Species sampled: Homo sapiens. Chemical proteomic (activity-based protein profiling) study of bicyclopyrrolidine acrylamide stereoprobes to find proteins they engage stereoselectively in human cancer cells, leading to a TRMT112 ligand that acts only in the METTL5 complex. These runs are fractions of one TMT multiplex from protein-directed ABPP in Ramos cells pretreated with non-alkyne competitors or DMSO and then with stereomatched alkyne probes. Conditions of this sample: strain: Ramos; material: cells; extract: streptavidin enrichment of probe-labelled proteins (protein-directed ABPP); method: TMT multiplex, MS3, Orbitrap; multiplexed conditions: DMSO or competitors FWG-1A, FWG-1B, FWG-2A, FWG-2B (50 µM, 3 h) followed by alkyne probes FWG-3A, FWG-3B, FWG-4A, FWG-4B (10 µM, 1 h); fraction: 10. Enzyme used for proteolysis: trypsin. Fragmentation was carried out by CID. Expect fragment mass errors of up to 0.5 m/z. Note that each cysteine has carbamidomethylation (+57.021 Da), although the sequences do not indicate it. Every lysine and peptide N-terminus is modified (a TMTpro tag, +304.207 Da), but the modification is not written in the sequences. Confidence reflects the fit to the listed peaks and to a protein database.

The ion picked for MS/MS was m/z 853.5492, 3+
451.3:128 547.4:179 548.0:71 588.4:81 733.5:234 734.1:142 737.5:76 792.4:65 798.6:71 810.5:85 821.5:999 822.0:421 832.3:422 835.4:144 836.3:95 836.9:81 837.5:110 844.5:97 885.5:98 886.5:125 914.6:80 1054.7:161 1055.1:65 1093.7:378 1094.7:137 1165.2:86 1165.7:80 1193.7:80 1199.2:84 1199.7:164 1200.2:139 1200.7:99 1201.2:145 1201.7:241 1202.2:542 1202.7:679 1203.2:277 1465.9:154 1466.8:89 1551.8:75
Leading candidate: KLLSESAQPLKK
Reliability: 90%
Formula: C92[13C]28H208N20[15N]8O30
Calculated mass: 2557.6313 Da
Mass error: -2.2 ppm
Cleavages seen: 4 of 11
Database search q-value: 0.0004
Protein: Thioredoxin-related transmembrane protein 1 (TMX1, Q9H3N1)
Stretches of unproven order: S4-Q8, P9-K11
Fragment ions: y(1) = 451.3; y(4) = 1093.7; y(4)^2+ = 547.4; y(9)^2+ = 798.6; b(1) = 737.5; b(8) = 1465.9; b(8)^2+ = 733.5; b(11)^2+ = 1054.7; y(4) 13C = 1094.7; b(8) 13C = 1466.8